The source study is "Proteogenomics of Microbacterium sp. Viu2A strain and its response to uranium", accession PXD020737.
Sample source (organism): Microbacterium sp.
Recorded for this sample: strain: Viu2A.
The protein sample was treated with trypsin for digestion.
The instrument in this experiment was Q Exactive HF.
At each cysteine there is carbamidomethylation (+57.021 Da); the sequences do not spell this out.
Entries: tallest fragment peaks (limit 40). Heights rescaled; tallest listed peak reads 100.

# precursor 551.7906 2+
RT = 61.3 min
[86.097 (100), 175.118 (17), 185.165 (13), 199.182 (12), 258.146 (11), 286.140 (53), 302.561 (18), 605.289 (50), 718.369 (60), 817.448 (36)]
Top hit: DGLVIVSEDR
ID confidence: strong, 90%
Also possible: none
Calculated mass: 1101.5666 Da; Error: +0.0 ppm; Intensity explained: 89%; Backbone bonds with an ion: 4 of 9; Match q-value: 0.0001; Measured neutral mass: 1101.567 Da; Order taken from the database: D1-L3, V6-D9
Annotated peaks: [(175.118, "y1"), (605.289, "y5"), (718.369, "y6"), (817.448, "y7"), (286.140, "b3"), (258.146, "a3"), (86.097, "imm L/I")]